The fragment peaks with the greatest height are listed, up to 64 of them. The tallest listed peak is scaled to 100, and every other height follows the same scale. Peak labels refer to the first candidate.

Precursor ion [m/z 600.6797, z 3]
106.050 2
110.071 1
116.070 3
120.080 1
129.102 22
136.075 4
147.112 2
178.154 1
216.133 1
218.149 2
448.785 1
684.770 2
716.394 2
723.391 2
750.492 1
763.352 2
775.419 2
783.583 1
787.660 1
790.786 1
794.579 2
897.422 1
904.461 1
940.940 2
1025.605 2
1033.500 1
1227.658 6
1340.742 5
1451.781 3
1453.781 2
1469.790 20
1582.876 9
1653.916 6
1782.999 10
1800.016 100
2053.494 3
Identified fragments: y1 +K at 147.112; y2 +A at 218.149; y7 at 775.419; y8 +E at 904.461; y9 +E at 1033.500; b7++ at 448.785; b8 +E at 1025.605; b10 +SD at 1227.658; b11 +L at 1340.742; b12 +E at 1469.790; b13 +L at 1582.876; b14 +A at 1653.916; y1-H2O at 129.102; b6-NH3 at 750.492; b12-H2O at 1451.781; precursor at 1800.016
Matches: {"RLKKLQEESDLELAK": "99%"}
PTMs: none | Molecular formula: C78H138N22O26 | Error: +1.1 ppm | Explained intensity: 81% | From protein: Eukaryotic translation initiation factor 3 subunit J (EIF3J, Q0VCU8) | Location: 117-131 | Protein's organism: Bos taurus | Order not fixed by the main ion series: R1-Q6, S9-D10

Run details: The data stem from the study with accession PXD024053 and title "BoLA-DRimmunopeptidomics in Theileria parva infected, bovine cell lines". Organism: Bos taurus. Protease treatment was omitted before the peptides were measured.